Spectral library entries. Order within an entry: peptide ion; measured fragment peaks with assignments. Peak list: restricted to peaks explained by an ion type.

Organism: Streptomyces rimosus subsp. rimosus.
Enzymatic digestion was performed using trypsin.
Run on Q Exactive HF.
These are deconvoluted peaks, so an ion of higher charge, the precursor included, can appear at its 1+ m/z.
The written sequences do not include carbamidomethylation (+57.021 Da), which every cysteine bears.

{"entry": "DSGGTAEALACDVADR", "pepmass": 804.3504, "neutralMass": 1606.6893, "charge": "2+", "Mz": [131.080,158.093,159.075,173.093,175.072,175.119,185.054,187.072,198.087,201.087,202.081,203.067,216.098,242.077,286.140,290.147,317.110,361.183,390.160,400.148,418.157,460.252,471.185,489.196,575.281,600.225,618.241,671.263,689.271,784.358,806.346,919.432,990.469,1101.501,1102.483,1119.511,1190.549,1291.592], "I": [52,44,165,51,43,465,34,123,53,55,32,53,49,66,178,66,115,160,41,165,138,259,187,102,142,101,65,112,96,248,999,790,957,60,36,759,568,104], "assignment": ["internal-GT-28","y(1)-17","internal-GT","internal-TA","a(2)","y(1)","b(2)-18","internal-AD","internal-GGT-18","internal-AE","internal-SGG","b(2)","internal-GGT","b(3)-18","internal-DVA","y(2)","b(4)","y(3)","a(5)","b(5)-18","b(5)","y(4)","b(6)-18","b(6)","y(5)","b(7)-18","b(7)","b(8)-18","b(8)","b(9)-18","y(7)","y(8)","y(9)","y(10)-18","y(10)-17","y(10)","y(11)","y(12)"]}
Estimated confidence: 0.99

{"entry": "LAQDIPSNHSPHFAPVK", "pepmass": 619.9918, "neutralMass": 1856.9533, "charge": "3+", "Mz": [129.103,130.087,141.102,147.113,157.134,169.097,169.134,185.092,185.129,197.129,200.104,201.124,216.098,229.119,235.119,244.094,246.181,281.126,299.137,313.188,315.131,343.235,357.179,400.221,414.273,428.216,436.195,453.229,523.226,561.342,601.815,602.301,698.404,707.373,764.891,795.455,882.486,1019.544,1133.585,1220.625,1299.662,1317.674,1430.760,1545.785,1656.819,1673.837], "I": [72,68,13,125,202,14,79,19,129,48,65,58,20,28,22,182,20,17,36,38,173,295,46,31,128,149,29,38,67,47,14,27,57,14,15,248,145,63,38,119,192,999,116,56,93,14], "assignment": ["y(1)-18","y(1)-17","internal-AP-28","y(1)","a(2)","internal-AP","internal-PV-28","internal-PS","b(2)","internal-PV","internal-AQ","internal-DI-28","internal-QD-28","internal-DI","internal-PH","internal-QD","y(2)","internal-PSN-18","internal-PSN","b(3)","internal-AQD","y(3)","internal-QDI","a(4)","y(4)","b(4)","internal-PSNH","internal-PHFA","internal-PSNHS","y(5)","y(11)-18^2","y(11)-17^2","y(6)","b(7)-18","y(14)-17^2","y(7)","y(8)","y(9)","y(10)","y(11)","y(12)-18","y(12)","y(13)","y(14)","y(15)-17","y(15)"]}
Estimated confidence: 0.99

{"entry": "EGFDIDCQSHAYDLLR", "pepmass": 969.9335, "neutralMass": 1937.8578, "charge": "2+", "Mz": [136.077,158.092,169.061,175.120,187.072,201.124,229.118,263.103,271.177,276.064,288.205,289.097,316.129,320.125,334.142,344.146,376.130,401.288,431.158,449.168,491.218,516.317,534.259,544.242,562.254,659.268,677.282,679.381,737.352,750.419,794.865,887.478,905.421,956.497,974.511,1084.556,1085.538,1102.570,1161.477,1171.454,1189.464,1242.499,1245.580,1262.601,1360.600,1377.627,1423.569,1490.712,1520.575,1538.582,1605.735,1651.677,1752.814,1764.763], "I": [50,33,29,335,69,54,37,58,31,21,87,32,125,54,30,30,21,406,350,229,24,163,95,87,30,49,48,254,20,453,18,430,82,22,513,20,67,262,45,51,29,29,82,645,100,999,22,422,72,67,298,23,90,26], "assignment": ["Imm-Y","y(1)-17","b(2)-18","y(1)","b(2)","internal-DI-28","internal-DI","internal-FD","y(2)-17","internal-DC","y(2)","internal-CQ","b(3)-18","internal-GFD","b(3)","internal-DID","internal-CQS","y(3)","b(4)-18","b(4)","internal-FDID","y(4)","a(5)","b(5)-18","b(5)","b(6)-18","b(6)","y(5)","y(12)-17^2","y(6)","y(13)-17^2","y(7)","y(15)^2","y(8)-18","y(8)","y(9)-18","y(9)-17","y(9)","a(10)","b(10)-18","b(10)","b(11)-18","y(10)-17","y(10)","y(11)-17","y(11)","b(12)","y(12)","b(13)-18","b(13)","y(13)","b(14)","y(14)","b(15)"]}
Estimated confidence: 0.99

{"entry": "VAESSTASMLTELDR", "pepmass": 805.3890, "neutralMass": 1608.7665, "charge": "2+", "Mz": [143.118,171.113,175.120,288.120,300.157,403.233,433.211,633.321,746.409,796.393,877.448,964.481,1035.513,1136.565,1223.599,1310.632,1439.680], "I": [399,756,706,135,429,100,90,378,347,137,279,999,689,620,509,613,248], "assignment": ["a(2)","b(2)","y(1)","internal-AES","b(3)","y(3)","internal-SMLT","y(5)","y(6)","prec-18^2","y(7)","y(8)","y(9)","y(10)","y(11)","y(12)","y(13)"]}
Estimated confidence: 0.99

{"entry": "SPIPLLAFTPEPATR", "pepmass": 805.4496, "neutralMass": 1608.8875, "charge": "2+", "Mz": [120.081,157.098,175.120,185.093,298.176,324.228,395.268,444.257,670.354,771.401,918.473,989.509,1102.588,1215.681,1294.716,1312.732,1425.806], "I": [244,178,430,375,198,206,71,307,425,298,438,670,418,94,89,999,65], "assignment": ["Imm-F","a(2)","y(1)","b(2)","b(3)","internal-IPL","internal-PLLA","y(4)","y(6)","y(7)","y(8)","y(9)","y(10)","y(11)","y(12)-18","y(12)","y(13)"]}
Estimated confidence: 0.99

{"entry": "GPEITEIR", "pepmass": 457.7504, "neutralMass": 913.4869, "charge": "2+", "Mz": [70.066,74.061,84.045,86.097,102.056,112.087,127.087,155.082,158.092,175.119,197.129,199.108,213.088,215.139,227.102,231.098,256.129,271.175,284.124,288.204,417.249,518.294,631.379,742.412,743.402,760.421,857.476], "I": [882,63,67,999,72,47,340,271,74,603,59,37,37,43,48,21,55,93,160,152,33,222,153,49,21,144,38], "assignment": ["Imm-P","Imm-T","Imm-E-18","Imm-L/I","Imm-E","Imm-R-17","a(2)","b(2)","y(1)-17","y(1)","internal-IT-18","internal-PE-28","internal-TE-18","internal-IT","internal-PE","internal-TE","a(3)","y(2)-17","b(3)","y(2)","y(3)","y(4)","y(5)","y(6)-18","y(6)-17","y(6)","y(7)"]}
Estimated confidence: 0.99